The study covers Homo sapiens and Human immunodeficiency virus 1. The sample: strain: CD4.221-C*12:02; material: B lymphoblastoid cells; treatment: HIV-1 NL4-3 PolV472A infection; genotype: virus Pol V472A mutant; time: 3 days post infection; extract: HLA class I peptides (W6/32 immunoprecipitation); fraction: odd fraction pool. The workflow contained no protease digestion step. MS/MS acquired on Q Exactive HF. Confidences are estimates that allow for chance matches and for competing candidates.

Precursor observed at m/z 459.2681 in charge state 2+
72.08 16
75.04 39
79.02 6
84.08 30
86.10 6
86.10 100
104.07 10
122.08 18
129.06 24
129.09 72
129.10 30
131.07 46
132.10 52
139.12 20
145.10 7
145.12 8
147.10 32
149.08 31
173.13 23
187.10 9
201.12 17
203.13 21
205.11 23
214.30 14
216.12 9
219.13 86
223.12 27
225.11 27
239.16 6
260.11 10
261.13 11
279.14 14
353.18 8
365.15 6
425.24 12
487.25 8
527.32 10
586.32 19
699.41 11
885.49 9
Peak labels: immonium V = 72.08; immonium K-NH3 = 84.08; immonium L/I = 86.10; y1 = 132.10; y2-H2O = 201.12; y2 = 219.13; b5 = 487.25; b6 = 586.32; b7 = 699.41
Peptide matches:
1. SKVDGVLSL [70%]
2. TAKDAVISL [10%]
3. other [20%]
Observed mass: 916.522 Da